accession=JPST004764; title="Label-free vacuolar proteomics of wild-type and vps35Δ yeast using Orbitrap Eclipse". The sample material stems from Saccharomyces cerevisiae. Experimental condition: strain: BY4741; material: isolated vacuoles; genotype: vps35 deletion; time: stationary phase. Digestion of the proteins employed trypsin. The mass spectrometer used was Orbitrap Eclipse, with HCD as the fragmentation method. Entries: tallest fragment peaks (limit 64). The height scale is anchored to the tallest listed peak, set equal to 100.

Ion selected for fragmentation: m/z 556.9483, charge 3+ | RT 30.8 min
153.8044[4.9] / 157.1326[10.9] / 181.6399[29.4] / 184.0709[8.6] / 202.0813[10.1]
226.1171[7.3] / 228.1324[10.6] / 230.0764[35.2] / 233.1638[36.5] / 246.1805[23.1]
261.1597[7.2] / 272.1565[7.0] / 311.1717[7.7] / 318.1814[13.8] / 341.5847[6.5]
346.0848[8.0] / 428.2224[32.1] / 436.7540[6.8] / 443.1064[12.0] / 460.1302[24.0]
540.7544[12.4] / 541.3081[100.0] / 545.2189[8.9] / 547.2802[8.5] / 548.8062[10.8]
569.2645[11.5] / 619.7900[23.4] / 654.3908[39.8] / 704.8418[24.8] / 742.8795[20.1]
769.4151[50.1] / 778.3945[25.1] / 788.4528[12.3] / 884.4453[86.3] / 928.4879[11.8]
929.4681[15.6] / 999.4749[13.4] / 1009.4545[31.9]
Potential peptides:
#1 LFGLTGPQGNHGEDVK (confidence 90%)
Mods: none
Calculated monoisotopic mass: 1667.8267 Da
Error: -2.2 ppm
Backbone bonds with an ion: 6 of 15
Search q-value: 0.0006
Protein match: Uncharacterized protein YMR196W (YMR196W, Q04336)
Location: 102-117
Measured neutral mass: 1667.823 Da
Residues whose order the peaks leave open: L1-F2, P7-D14, V15-K16
Assigned peaks:
m/z 233.16: a2
m/z 246.18: y2
m/z 261.16: b2
m/z 318.18: b3
m/z 540.75: y10++
m/z 569.26: y11++
m/z 619.79: y12++
m/z 704.84: y14++